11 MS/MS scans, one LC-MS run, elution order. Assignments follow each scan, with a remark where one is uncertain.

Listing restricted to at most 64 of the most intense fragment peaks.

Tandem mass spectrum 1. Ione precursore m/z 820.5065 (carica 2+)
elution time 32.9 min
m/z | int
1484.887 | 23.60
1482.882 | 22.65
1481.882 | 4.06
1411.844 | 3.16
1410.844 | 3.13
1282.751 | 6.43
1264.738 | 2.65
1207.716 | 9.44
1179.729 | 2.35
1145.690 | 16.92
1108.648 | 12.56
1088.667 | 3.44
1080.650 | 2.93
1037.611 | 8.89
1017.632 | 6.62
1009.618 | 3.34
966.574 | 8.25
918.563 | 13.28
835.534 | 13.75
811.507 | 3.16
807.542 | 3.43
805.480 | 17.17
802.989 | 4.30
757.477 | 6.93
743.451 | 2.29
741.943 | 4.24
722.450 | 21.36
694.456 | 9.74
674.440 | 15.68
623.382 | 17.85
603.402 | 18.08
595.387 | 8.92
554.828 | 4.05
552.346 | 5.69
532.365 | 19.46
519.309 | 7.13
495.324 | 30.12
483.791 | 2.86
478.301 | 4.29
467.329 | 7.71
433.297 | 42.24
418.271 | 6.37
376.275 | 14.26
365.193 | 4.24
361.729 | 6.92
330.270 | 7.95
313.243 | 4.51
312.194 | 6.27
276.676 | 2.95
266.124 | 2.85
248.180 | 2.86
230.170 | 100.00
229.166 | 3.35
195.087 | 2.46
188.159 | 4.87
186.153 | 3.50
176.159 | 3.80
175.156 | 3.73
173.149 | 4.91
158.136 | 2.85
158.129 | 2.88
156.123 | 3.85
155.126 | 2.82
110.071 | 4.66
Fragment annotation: 110.071 [Imm-H]; 195.087 [int. HG]; 230.170 [tag ion]; 266.124 [int. HGA]; 330.270 [a1]; 365.193 [int. HGAV]; 376.275 [y1]; 418.271 [b6^2]; 433.297 [y2]; 467.329 [a2]; 478.301 [b2-17]; 483.791 [b7^2]; 495.324 [b2]; 519.309 [b8^2]; 532.365 [y3]; 552.346 [b3]; 554.828 [b9^2]; 595.387 [a4]; 603.402 [y4]; 623.382 [b4]; 674.440 [y5]; 694.456 [a5]; 722.450 [b5]; 805.480 [y6]; 807.542 [a6]; 811.507 [prec-18^2]; 835.534 [b6]; 918.563 [y7]; 966.574 [b7]; 1009.618 [a8]; 1017.632 [y8]; 1037.611 [b8]; 1080.650 [a9]; 1088.667 [y9]; 1108.648 [b9]; 1145.690 [y10]; 1179.729 [a10]; 1207.716 [b10]; 1264.738 [b11]; 1282.751 [y11]
First choice: K[TMT6plex]HGAVIMAAVGK[TMT6plex] (0.95); alternatively [TMT6plex]-KHGAVIMAAVGK[TMT6plex] (0.05)
Positional isomers that this scan does not fully resolve.

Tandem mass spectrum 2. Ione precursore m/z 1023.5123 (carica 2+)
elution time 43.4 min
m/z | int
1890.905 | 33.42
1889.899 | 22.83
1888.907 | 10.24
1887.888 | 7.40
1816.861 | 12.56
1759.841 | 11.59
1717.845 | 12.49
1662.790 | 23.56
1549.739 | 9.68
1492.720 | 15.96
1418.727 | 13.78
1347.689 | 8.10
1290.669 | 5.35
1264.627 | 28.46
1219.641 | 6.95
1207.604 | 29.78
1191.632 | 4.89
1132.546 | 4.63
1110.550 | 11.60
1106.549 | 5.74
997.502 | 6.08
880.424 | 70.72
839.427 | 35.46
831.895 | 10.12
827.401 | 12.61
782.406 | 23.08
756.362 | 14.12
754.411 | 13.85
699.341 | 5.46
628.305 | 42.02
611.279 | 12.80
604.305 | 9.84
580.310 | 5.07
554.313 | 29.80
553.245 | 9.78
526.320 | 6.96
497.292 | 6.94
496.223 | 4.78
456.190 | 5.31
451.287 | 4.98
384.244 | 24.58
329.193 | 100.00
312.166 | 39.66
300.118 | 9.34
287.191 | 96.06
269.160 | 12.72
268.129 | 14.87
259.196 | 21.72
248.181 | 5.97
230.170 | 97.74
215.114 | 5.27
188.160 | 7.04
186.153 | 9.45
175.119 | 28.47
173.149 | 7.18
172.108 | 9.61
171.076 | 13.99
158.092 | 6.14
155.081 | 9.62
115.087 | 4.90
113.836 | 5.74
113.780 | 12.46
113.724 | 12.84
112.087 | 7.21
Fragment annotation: 112.087 [Imm-R-17]; 155.081 [int. GP]; 158.092 [y1-17]; 171.076 [int. P[Oxidation]G]; 175.119 [y1]; 215.114 [y2-17]; 230.170 [tag ion]; 259.196 [a1]; 268.129 [int. PP[Oxidation]G]; 287.191 [b1]; 300.118 [int. P[Oxidation]GE]; 312.166 [y3-17]; 329.193 [y3]; 384.244 [b2]; 456.190 [int. P[Oxidation]GPMG]; 496.223 [int. PP[Oxidation]GPM]; 497.292 [b3]; 526.320 [a4]; 553.245 [int. PP[Oxidation]GPMG]; 554.313 [b4]; 604.305 [y13^2]; 611.279 [y6-17]; 628.305 [y6]; 699.341 [y7]; 754.411 [a6]; 756.362 [y8]; 782.406 [b6]; 827.401 [y9]; 831.895 [y18^2]; 839.427 [b7]; 880.424 [y19^2]; 997.502 [y11]; 1106.549 [b10]; 1110.550 [y12]; 1191.632 [a11]; 1207.604 [y13]; 1219.641 [b11]; 1264.627 [y14]; 1290.669 [b12]; 1347.689 [b13]; 1418.727 [b14]; 1492.720 [y16]; 1549.739 [y17]; 1662.790 [y18]; 1717.845 [b17]; 1759.841 [y19]
First choice: [TMT6plex]-GPP[Oxidation]GPMGPP[Oxidation]GLAGAP[Oxidation]GEPGR (0.75)

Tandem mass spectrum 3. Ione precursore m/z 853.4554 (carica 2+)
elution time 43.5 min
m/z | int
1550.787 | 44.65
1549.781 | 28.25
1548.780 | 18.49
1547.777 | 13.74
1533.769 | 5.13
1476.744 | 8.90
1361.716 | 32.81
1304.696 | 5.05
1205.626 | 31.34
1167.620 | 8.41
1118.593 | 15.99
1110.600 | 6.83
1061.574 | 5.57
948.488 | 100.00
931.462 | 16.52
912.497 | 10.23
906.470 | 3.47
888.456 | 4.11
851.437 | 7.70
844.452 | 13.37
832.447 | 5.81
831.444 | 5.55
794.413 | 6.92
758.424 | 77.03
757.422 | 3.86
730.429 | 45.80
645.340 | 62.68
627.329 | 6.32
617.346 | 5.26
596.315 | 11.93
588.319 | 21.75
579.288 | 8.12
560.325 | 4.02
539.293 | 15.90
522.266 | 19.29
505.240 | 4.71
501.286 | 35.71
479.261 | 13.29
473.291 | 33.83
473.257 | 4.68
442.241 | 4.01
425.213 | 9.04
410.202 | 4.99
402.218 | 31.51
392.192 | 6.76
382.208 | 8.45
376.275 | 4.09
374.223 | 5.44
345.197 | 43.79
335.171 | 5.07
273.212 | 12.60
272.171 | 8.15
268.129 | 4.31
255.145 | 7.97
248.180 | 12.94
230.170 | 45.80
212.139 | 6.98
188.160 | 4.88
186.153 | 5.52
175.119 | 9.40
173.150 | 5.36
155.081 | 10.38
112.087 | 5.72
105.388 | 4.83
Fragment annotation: 112.087 [Imm-R-17]; 155.081 [int. PG]; 175.119 [y1]; 230.170 [tag ion]; 255.145 [y2-17]; 268.129 [int. GPP[Oxidation]]; 272.171 [y2]; 345.197 [b1]; 374.223 [a2]; 402.218 [b2]; 410.202 [int. PGPTG]; 425.213 [y4-17]; 442.241 [y4]; 473.291 [a3]; 501.286 [b3]; 522.266 [y5-17]; 539.293 [y5]; 560.325 [a4]; 579.288 [y6-17]; 588.319 [b4]; 596.315 [y6]; 617.346 [a5]; 627.329 [b5-18]; 645.340 [b5]; 730.429 [a6]; 758.424 [b6]; 794.413 [y8]; 844.452 [prec-18^2]; 851.437 [y9]; 912.497 [b8]; 931.462 [y10-17]; 948.488 [y10]; 1061.574 [y11]; 1110.600 [b10]; 1118.593 [y12]; 1167.620 [b11]; 1205.626 [y13]; 1304.696 [y14]; 1361.716 [y15]
First choice: [TMT6plex]-DGVSGLPGPTGPP[Oxidation]GPR (0.75)

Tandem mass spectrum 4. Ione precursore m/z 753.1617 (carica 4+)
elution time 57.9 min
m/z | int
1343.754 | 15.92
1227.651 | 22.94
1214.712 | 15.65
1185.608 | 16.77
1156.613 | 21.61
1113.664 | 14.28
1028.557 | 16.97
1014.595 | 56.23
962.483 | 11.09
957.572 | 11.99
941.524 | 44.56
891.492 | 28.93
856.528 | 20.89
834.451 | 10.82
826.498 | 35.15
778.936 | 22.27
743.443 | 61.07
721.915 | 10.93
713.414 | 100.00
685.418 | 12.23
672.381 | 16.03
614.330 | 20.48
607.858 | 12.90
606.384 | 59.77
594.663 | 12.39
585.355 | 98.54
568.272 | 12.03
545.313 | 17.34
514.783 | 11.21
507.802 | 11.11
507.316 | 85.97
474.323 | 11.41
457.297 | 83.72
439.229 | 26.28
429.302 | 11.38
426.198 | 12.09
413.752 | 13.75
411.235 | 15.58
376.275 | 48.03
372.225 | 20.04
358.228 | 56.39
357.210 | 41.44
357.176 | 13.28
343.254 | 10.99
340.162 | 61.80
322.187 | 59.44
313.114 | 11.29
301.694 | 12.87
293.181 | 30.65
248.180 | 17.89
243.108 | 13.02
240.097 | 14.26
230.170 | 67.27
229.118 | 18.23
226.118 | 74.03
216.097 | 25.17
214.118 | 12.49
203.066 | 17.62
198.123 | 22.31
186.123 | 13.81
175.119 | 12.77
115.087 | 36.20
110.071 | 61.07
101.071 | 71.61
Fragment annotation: 101.071 [Imm-Q]; 110.071 [Imm-H]; 186.123 [int. NV-28]; 198.123 [int. PQ-28]; 203.066 [int. DS]; 214.118 [int. NV]; 216.097 [int. SQ]; 226.118 [int. PQ]; 229.118 [int. LD]; 230.170 [tag ion]; 243.108 [int. QN]; 340.162 [int. PQN]; 357.176 [int. QLD]; 358.228 [b1]; 372.225 [y4^2]; 376.275 [y1]; 429.302 [a2]; 439.229 [int. PQNV]; 457.297 [b2]; 507.316 [y2]; 507.802 [y7^2]; 568.272 [int. PQNVE]; 585.355 [b3]; 594.663 [y14^3]; 606.384 [y3]; 607.858 [y9^2]; 672.381 [y10^2]; 685.418 [a4]; 713.414 [b4]; 721.915 [y11^2]; 743.443 [y4]; 778.936 [y12^2]; 826.498 [b5]; 834.451 [y13-17^2]; 856.528 [y5]; 891.492 [y14^2]; 941.524 [b6]; 957.572 [y6]; 1014.595 [y7]; 1028.557 [b7]; 1113.664 [y8]; 1156.613 [b8]; 1214.712 [y9]; 1227.651 [b9]; 1343.754 [y10]
First choice: [TMT6plex]-QVQQLDSQAPQNVETVGTLHVMK[TMT6plex] with an M+1 precursor (0.99)

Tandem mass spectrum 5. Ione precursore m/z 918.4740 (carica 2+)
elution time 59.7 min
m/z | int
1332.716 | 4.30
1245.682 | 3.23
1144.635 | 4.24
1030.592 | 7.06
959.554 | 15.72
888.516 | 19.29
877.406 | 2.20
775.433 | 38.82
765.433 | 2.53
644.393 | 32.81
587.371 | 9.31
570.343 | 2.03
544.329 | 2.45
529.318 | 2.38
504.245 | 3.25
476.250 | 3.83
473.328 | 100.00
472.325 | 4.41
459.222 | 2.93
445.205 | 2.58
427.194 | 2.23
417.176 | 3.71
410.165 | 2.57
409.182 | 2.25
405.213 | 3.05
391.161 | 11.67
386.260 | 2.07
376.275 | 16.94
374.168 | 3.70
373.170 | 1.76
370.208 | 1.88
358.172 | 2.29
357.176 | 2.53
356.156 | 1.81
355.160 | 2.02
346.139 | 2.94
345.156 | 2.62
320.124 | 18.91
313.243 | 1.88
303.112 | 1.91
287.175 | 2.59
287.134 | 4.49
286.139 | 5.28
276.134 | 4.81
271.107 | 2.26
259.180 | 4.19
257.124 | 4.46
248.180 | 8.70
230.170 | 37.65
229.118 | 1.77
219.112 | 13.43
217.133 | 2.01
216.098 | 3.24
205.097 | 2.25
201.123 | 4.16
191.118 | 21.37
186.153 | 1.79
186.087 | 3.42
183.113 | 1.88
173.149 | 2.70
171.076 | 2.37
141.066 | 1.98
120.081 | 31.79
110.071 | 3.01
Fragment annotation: 120.081 [Imm-F]; 183.113 [int. LS-18]; 186.087 [int. NA]; 191.118 [a2]; 201.123 [int. LS]; 205.097 [int. FG]; 216.098 [int. TN]; 219.112 [b2]; 229.118 [int. DL]; 230.170 [tag ion]; 257.124 [int. NAA]; 276.134 [b3]; 286.139 [int. GDL]; 287.134 [int. TNA]; 303.112 [int. MGN]; 320.124 [int. FGD]; 358.172 [int. TNAA]; 370.208 [int. NAAI]; 373.170 [int. GDLS]; 374.168 [int. STNA]; 376.275 [y1]; 391.161 [b4]; 473.328 [y2]; 476.250 [a5]; 504.245 [b5]; 570.343 [y3-17]; 587.371 [y3]; 644.393 [y4]; 775.433 [y5]; 877.406 [b9]; 888.516 [y6]; 959.554 [y7]; 1030.592 [y8]; 1144.635 [y9]; 1245.682 [y10]; 1332.716 [y11]
First choice: AFGDLSTNAAIMGNPK[TMT6plex] (0.99)

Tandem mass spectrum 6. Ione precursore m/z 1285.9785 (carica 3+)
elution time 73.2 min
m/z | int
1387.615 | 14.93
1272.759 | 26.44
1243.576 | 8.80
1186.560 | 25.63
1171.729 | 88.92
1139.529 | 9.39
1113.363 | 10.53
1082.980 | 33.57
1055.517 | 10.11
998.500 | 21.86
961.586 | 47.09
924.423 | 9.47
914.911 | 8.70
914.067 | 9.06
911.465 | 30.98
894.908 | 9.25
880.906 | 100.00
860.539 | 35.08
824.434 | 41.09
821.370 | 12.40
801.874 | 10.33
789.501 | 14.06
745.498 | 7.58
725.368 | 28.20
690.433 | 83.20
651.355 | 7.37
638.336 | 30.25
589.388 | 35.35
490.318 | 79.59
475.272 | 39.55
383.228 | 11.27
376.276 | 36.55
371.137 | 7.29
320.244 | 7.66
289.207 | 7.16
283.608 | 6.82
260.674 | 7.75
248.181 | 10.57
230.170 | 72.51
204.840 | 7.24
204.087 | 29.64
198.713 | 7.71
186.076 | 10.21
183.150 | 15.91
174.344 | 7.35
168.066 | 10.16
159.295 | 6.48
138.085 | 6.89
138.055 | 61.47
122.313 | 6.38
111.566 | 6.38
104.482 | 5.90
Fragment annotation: 230.170 [tag ion]; 289.207 [a1]; 376.276 [y1]; 383.228 [int. PITA]; 475.272 [b3]; 490.318 [y2]; 589.388 [y3]; 638.336 [b4]; 690.433 [y4]; 725.368 [b5]; 789.501 [y5]; 824.434 [b6]; 860.539 [y6]; 911.465 [b7]; 961.586 [y7]; 998.500 [b8]; 1055.517 [b9]; 1171.729 [y9]; 1186.560 [b10]; 1243.576 [b11]; 1272.759 [y10]; 1387.615 [b13]
First choice: [TMT6plex]-SSAYSVSSGMGGSGGM[Oxidation]GFGFGGGLGGQTPITAVTVNK[TMT6plex] with an M+1 precursor (0.98)

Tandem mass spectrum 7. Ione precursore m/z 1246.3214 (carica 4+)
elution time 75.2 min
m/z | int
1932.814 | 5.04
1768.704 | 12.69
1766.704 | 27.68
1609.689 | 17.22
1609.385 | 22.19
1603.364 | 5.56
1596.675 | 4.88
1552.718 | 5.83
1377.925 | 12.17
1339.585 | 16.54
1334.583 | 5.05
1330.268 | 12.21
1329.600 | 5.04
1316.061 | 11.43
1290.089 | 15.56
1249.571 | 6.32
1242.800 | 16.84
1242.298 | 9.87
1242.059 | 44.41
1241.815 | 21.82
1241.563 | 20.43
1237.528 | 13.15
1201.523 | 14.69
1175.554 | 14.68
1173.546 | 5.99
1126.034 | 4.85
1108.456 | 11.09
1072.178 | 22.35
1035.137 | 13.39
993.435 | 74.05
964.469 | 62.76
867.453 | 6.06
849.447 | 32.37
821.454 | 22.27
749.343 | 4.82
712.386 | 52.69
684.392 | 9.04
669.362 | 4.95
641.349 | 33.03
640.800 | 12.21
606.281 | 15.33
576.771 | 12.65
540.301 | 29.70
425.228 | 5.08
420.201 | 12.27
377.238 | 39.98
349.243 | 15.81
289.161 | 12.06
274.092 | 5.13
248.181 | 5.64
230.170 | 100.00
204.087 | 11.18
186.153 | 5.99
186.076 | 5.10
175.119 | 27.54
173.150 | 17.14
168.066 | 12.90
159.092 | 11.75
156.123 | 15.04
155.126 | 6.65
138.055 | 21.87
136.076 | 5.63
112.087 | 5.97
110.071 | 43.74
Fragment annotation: 110.071 [Imm-H]; 112.087 [Imm-R-17]; 136.076 [Imm-Y]; 159.092 [Imm-W]; 175.119 [y1]; 230.170 [tag ion]; 289.161 [y2]; 349.243 [a1]; 377.238 [b1]; 420.201 [y3]; 425.228 [b5^2]; 540.301 [b2]; 576.771 [b8^2]; 606.281 [y4]; 640.800 [b9^2]; 641.349 [b3]; 684.392 [a4]; 712.386 [b4]; 749.343 [b11-17^2]; 821.454 [a5]; 849.447 [b5]; 964.469 [b6]; 993.435 [y8]; 1035.137 [y22^3]; 1072.178 [b21^3]; 1108.456 [y9]; 1175.554 [b16^2]; 1201.523 [y18^2]; 1241.563 [prec-17^4]; 1241.815 [prec-17^4 iso1]; 1242.059 [prec-17^4 iso2]; 1290.089 [b18^2]; 1316.061 [y20^2]; 1339.585 [y30^3]; 1377.925 [y31^3]; 1766.704 [y15]
First choice: [TMT6plex]-FYTAHN[Deamidated]GMQFSTFDK[TMT6plex]DNDK[TMT6plex]YDGNC[Carbamidomethyl]AQQDGSGWWMNR with an M+2 precursor (0.90)

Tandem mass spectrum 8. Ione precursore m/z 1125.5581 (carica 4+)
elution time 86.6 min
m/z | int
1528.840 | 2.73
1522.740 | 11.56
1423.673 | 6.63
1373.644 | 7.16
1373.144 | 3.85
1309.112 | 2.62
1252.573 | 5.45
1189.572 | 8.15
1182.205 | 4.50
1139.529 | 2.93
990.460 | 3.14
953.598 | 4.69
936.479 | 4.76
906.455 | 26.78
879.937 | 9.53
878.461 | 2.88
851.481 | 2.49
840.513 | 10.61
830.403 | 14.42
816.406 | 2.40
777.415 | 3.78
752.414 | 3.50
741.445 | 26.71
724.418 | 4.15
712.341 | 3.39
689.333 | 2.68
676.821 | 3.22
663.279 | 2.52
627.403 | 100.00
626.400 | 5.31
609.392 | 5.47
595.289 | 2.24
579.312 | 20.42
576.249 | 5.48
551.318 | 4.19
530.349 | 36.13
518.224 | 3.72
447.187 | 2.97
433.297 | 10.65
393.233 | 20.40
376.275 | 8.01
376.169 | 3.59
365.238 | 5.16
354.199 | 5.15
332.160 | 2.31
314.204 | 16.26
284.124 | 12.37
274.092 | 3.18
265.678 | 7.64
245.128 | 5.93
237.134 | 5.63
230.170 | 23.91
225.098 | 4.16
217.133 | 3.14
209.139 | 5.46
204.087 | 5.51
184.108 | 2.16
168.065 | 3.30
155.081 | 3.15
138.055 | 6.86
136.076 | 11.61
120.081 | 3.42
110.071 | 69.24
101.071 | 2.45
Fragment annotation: 101.071 [Imm-Q]; 110.071 [Imm-H]; 120.081 [Imm-F]; 136.076 [Imm-Y]; 155.081 [int. PG]; 209.139 [int. VH-28]; 217.133 [int. PF-28]; 225.098 [int. HS]; 230.170 [tag ion]; 237.134 [int. VH]; 245.128 [int. PF]; 265.678 [y3^2]; 284.124 [int. EPG]; 314.204 [y4^2]; 332.160 [int. SPF]; 365.238 [a1]; 376.169 [int. PFM]; 376.275 [y1]; 393.233 [b1]; 433.297 [y2]; 447.187 [int. PGEY]; 518.224 [int. PGEYA]; 530.349 [y3]; 551.318 [a2]; 576.249 [int. PFMAE]; 579.312 [b2]; 609.392 [y4-18]; 627.403 [y4]; 689.333 [int. PFMAEI]; 724.418 [y5-17]; 741.445 [y5]; 777.415 [b4]; 830.403 [b12^2]; 840.513 [y6]; 878.461 [a5]; 879.937 [b13^2]; 906.455 [b5]; 936.479 [b14^2]; 953.598 [y7]; 990.460 [b23^3]; 1182.205 [b28^3]; 1189.572 [b8]; 1252.573 [b19^2]; 1309.112 [b20^2]; 1373.144 [b21^2]; 1373.644 [b21^2 iso1]; 1423.673 [b10]; 1522.740 [b11]; 1528.840 [y12]
First choice: [TMT6plex]-YWPTEPGEYAVHVLC[Carbamidomethyl]NNEDIQHSPFMAEIVNPPGK[TMT6plex] with an M+2 precursor (0.98)

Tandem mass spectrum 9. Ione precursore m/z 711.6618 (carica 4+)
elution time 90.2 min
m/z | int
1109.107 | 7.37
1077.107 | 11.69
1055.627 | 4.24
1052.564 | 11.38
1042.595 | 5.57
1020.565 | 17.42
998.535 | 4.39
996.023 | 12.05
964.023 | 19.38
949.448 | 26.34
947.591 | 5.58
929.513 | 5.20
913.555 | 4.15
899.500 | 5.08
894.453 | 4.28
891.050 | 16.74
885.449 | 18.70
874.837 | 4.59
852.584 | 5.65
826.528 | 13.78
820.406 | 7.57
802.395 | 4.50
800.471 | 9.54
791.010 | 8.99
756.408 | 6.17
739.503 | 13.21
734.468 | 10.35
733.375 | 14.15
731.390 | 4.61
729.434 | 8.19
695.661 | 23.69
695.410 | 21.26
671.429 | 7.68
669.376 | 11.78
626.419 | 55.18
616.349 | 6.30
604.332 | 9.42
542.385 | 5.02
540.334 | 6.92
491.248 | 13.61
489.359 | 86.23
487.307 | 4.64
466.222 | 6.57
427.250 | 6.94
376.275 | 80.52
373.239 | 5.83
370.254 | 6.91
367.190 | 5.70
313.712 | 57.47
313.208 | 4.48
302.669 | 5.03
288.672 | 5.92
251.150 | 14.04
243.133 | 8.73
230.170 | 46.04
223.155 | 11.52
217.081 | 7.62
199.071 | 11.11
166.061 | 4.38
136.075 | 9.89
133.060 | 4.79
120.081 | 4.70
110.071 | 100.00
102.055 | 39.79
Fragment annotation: 102.055 [Imm-E]; 110.071 [Imm-H]; 199.071 [int. ES-18]; 217.081 [int. ES]; 223.155 [int. IH-28]; 230.170 [tag ion]; 243.133 [int. LE]; 251.150 [int. IH]; 313.712 [y3^2]; 370.254 [y4^2]; 376.275 [y1]; 427.250 [b2-64]; 487.307 [int. K[TMT6plex]E]; 489.359 [y2]; 491.248 [b2]; 540.334 [b3-64]; 542.385 [int. ALK[TMT6plex]]; 604.332 [b3]; 616.349 [int. K[TMT6plex]EE]; 626.419 [y3]; 669.376 [b4-64]; 671.429 [int. EALK[TMT6plex]]; 695.410 [prec-64^4]; 695.661 [prec-64^4 iso1]; 729.434 [int. LK[TMT6plex]EE]; 733.375 [b4]; 734.468 [y8^2]; 739.503 [y4]; 756.408 [b5-64]; 791.010 [y9^2]; 802.395 [b5-18]; 820.406 [b5]; 826.528 [y10^2]; 852.584 [y5]; 885.449 [b6-64]; 891.050 [y11^2]; 947.591 [y12^2]; 949.448 [b6]; 996.023 [b13^2]; 998.535 [b7-64]; 1052.564 [b14^2]; 1055.627 [y14^2]; 1109.107 [b15^2]
First choice: [TMT6plex]-M[Oxidation]NLESEIEALK[TMT6plex]EELIHLK[TMT6plex] with an M+1 precursor (0.99)

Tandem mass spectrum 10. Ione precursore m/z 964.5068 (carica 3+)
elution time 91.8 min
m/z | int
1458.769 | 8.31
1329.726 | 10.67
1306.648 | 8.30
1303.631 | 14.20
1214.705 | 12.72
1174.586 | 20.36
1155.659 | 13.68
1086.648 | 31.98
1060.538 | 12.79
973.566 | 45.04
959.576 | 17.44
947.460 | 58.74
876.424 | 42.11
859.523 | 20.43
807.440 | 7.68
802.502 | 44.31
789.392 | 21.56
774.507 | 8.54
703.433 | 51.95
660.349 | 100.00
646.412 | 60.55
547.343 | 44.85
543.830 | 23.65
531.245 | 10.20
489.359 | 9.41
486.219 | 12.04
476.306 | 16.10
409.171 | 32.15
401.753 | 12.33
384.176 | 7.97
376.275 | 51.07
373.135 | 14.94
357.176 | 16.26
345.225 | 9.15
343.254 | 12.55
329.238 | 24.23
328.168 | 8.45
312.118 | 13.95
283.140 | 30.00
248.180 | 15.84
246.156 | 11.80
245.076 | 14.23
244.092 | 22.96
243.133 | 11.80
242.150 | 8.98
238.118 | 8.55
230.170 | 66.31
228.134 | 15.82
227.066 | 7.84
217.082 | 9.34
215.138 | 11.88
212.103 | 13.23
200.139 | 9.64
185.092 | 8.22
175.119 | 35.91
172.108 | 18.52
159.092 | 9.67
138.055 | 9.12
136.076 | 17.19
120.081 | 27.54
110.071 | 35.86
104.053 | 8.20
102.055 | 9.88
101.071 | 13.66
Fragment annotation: 101.071 [Imm-Q]; 102.055 [Imm-E]; 104.053 [Imm-M]; 120.081 [Imm-F]; 175.119 [y1]; 228.134 [int. AVG]; 230.170 [tag ion]; 238.118 [y4-17^2]; 246.156 [y2]; 329.238 [b1]; 345.225 [y3]; 357.176 [int. NEL]; 476.306 [b2]; 486.219 [int. NELE]; 547.343 [b3]; 646.412 [b4]; 703.433 [b5]; 774.507 [a6]; 802.502 [b6]; 859.523 [b7]; 973.566 [b8]; 1086.648 [b9]; 1214.705 [b10]
First choice: [TMT6plex]-VFAVGVGNIQNELENLASEPSM[Oxidation]VAR with an M+2 precursor (0.55); alternatively [TMT6plex]-VFAVGVGNIQN[Deamidated]ELENLASEPSM[Oxidation]VAR with an M+1 precursor (0.25); alternatively [TMT6plex]-VFAVGVGNIQNELENLASEP[Oxidation]SMVAR with an M+2 precursor (0.20)

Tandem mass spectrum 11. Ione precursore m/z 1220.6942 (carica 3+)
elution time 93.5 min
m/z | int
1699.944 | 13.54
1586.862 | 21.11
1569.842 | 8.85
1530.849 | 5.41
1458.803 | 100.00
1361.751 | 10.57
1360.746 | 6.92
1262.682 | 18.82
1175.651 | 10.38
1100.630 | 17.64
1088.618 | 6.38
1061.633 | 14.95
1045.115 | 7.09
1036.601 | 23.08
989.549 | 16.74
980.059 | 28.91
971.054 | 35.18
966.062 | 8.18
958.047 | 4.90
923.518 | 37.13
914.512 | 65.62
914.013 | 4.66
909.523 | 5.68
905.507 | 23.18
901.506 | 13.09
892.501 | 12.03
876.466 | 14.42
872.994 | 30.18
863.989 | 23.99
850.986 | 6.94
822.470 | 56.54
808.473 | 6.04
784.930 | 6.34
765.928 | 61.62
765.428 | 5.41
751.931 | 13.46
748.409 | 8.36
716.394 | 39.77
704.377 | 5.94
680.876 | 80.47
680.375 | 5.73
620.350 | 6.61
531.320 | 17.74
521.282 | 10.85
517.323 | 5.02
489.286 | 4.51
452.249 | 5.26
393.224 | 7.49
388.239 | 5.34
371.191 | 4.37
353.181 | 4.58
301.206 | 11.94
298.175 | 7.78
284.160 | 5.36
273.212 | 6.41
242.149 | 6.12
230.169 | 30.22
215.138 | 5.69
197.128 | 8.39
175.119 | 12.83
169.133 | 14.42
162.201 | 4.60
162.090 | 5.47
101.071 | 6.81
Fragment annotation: 101.071 [Imm-Q]; 169.133 [int. PV-28]; 175.119 [y1]; 197.128 [int. PV]; 215.138 [int. LT]; 230.169 [tag ion]; 242.149 [int. LQ]; 273.212 [a1]; 284.160 [int. PVS]; 301.206 [b1]; 371.191 [int. PVSS]; 388.239 [b2]; 393.224 [y3]; 489.286 [b3]; 521.282 [y4]; 531.320 [b6^2]; 620.350 [y5]; 680.876 [b9^2]; 704.377 [b5]; 716.394 [b10^2]; 748.409 [y6]; 765.928 [b11^2]; 784.930 [y14-18^2]; 822.470 [b12^2]; 863.989 [b13-18^2]; 872.994 [b13^2]; 876.466 [y7]; 914.512 [b14-18^2]; 923.518 [b14^2]; 971.054 [b15-18^2]; 980.059 [b15^2]; 989.549 [y8]; 1036.601 [b16^2]; 1061.633 [b6]; 1088.618 [y9]; 1100.630 [b17^2]; 1175.651 [y10]; 1262.682 [y11]; 1360.746 [b9]; 1361.751 [y12]; 1458.803 [y13]; 1530.849 [b11]; 1569.842 [y14-17]; 1586.862 [y14]; 1699.944 [y15]
First choice: [TMT6plex]-ASTSQK[TMT6plex]PSDAVLTTLLQPVSSVIQQVQAFR with an M+2 precursor (0.99)

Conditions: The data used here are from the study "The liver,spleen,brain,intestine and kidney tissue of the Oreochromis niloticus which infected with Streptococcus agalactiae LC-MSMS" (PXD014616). Sample from Oreochromis niloticus niloticus. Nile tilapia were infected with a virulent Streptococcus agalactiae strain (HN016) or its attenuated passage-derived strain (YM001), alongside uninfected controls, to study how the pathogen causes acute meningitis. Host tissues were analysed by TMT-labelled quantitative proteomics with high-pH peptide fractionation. Tissue lysis in urea/SDS, reduction, alkylation, trypsin digestion, TMT labelling, pooling, high-pH reversed-phase fractionation, then nanoLC C18 with Q Exactive MS/MS (m/z 350-1300). Sample details: fraction: 10. The peptides come from proteins digested with trypsin. Mass spectrometer Q Exactive, fragmentation HCD.